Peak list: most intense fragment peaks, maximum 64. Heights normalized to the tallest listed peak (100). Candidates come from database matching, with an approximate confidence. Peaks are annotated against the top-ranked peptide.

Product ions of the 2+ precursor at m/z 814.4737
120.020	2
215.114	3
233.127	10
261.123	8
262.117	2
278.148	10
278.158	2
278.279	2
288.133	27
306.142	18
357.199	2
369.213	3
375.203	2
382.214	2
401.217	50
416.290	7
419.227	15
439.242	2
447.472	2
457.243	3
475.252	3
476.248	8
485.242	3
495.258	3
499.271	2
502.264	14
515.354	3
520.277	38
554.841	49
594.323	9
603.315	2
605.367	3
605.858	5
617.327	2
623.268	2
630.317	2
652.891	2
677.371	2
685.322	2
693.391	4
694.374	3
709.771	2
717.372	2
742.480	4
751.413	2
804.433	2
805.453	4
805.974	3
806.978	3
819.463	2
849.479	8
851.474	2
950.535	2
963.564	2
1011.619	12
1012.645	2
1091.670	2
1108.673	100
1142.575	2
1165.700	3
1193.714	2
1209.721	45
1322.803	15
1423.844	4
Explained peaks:
416.29	y4
515.35	y5 +V
742.48	y7 +QV
1011.62	y10 +PTA
1108.67	y11 +P
554.84	y11++
1209.72	y12 +T
605.37	y12++
1322.80	y13 +I
1423.84	y14 +T
306.14	b2 +[+57.0215]-FT
419.23	b3 +I
520.28	b4 +T
617.33	b5 +P
652.89	y13-H2O++
288.13	b2-H2O
401.22	b3-H2O
502.26	b4-H2O
278.15	a2
495.26	internal PPTAQ
594.32	internal PPTAQV
Matches:
- [+57.0215]-FTITPPTAQVVGVLK (0.85)
- something unlisted (0.15)
Molecular formula: C76H126N18O21
Calculated monoisotopic mass: 1626.9345 Da
Error: -1.0 ppm
Backbone bonds with an ion: 8 of 14
Protein match: F-actin-capping protein subunit alpha-1 (CAPZA1, P52907)
Residues: 179-193
Neutral mass: 1626.933 Da
Order not fixed by the main ion series: P6-A8, Q9-V10, G12-K15

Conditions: The sample comes from Homo sapiens. The sample: strain: FreeStyle 293-F; material: cells; treatment: vehicle (DMSO); time: 10 min. Digestion of the proteins employed trypsin.